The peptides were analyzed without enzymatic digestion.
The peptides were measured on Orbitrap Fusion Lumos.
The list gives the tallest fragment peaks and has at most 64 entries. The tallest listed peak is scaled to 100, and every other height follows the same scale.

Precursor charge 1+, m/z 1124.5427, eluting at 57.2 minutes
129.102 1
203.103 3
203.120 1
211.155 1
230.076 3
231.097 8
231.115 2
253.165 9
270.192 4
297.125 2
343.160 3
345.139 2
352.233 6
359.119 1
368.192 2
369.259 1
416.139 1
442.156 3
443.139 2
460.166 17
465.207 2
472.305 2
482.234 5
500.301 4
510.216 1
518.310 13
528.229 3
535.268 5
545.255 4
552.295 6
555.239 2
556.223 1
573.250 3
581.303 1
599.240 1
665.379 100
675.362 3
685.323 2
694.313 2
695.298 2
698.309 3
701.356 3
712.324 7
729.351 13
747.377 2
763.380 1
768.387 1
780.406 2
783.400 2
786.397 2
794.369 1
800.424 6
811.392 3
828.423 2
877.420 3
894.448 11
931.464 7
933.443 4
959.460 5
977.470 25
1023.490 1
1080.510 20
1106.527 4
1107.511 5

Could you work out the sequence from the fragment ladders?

A precursor at m/z 1124.5427 with charge 1+ means a neutral mass of 1123.535 Da.

y ions read from the C-terminal end; the starting point is water plus a proton (19.018):
y2 297.125: +278.107 = possibly D + Y, or F + M (order not shown)
y4 552.295: +255.170 = possibly R + V (order not shown)
y5 665.379: +113.084 = L/I
y6 780.406: +115.027 = D
y7 894.448: +114.042 = N
y8 1023.490: +129.042 = E
Whole peptide (MH+) minus the last y ion: 101.05 = T

b ions read from the N-terminal end; the starting point is a proton (1.007):
b2 231.097: +230.090 = possibly E + T, or M + V (order not shown)
b3 345.139: +114.042 = N
b4 460.166: +115.027 = D
b5 573.250: +113.084 = L/I
b6 729.351: +156.101 = R
b7 828.423: +99.072 = V
b8 959.460: +131.037 = M
From the last b ion to the whole peptide (MH+ - H2O): 147.07 = F

The matching peptide is TENDIRVMF; 1123.533 Da is its calculated mass. The masses do not tell L from I, so that choice is not read from the ladders.

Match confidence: 99%
Fragment ions:
a2: 203.10
VM-CO internal: 203.12
ND internal: 230.08
b2: 231.10
VM internal: 231.12
IR internal: 270.19
y2: 297.13
NDI internal: 343.16
b3: 345.14
END internal: 359.12
IRV internal: 369.26
b4-H2O: 442.16
b4-NH3: 443.14
b4: 460.17
IRVM internal: 500.30
y4-NH3: 535.27
a5: 545.26
y4: 552.30
b5-H2O: 555.24
b5-NH3: 556.22
b5: 573.25
y5: 665.38
a6: 701.36
b6-NH3: 712.32
b6: 729.35
y6-NH3: 763.38
y6: 780.41
a7: 800.42
b7-NH3: 811.39
b7: 828.42
y7-NH3: 877.42
y7: 894.45
a8: 931.46
b8: 959.46
y8: 1023.49
p-H2O: 1106.53
p-NH3: 1107.51